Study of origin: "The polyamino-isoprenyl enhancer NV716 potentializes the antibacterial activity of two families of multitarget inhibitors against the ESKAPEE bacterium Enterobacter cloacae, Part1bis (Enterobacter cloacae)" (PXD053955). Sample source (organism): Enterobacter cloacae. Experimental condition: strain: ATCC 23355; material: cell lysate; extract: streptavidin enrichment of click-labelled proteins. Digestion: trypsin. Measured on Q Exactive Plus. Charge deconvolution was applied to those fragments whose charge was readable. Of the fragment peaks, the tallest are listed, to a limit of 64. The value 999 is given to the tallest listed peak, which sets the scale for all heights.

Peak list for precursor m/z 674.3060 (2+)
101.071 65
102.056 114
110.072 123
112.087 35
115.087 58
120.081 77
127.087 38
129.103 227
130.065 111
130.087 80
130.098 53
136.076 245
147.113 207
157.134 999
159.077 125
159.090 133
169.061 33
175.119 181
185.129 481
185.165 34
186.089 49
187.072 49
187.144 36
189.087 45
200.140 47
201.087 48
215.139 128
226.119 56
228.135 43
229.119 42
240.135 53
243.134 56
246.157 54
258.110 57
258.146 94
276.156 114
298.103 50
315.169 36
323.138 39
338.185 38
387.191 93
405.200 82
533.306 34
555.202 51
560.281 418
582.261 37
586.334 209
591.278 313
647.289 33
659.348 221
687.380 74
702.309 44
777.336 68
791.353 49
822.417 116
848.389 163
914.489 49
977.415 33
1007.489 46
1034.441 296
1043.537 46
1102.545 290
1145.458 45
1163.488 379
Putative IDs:
#1 ALEGEAE(+57.02)WEEK (confidence 55%)
#2 ALEGE(+57.02)AEWEEK (confidence 15%)
The peaks do not settle the modification site.
Observed mass: 1346.597 Da
Explained peaks under the best match: 102.056: imm E, 129.103: y1-H2O, 130.087: y1-NH3, 147.113: y1, 157.134: a2, 159.077: internal-EG-CO, 159.090: imm W, 169.061: internal-EG-H2O, 185.129: b2, 187.072: internal-EG, 201.087: internal-EA, 215.139: internal-LE-CO, 243.134: internal-LE, 258.110: internal-AE(+57.02), 258.146: y2-H2O, 276.156: y2, 387.191: y3-H2O, 405.200: y3, 591.278: y4, 777.336: y5, 848.389: y6, 977.415: y7, 1034.441: y8, 1163.488: y9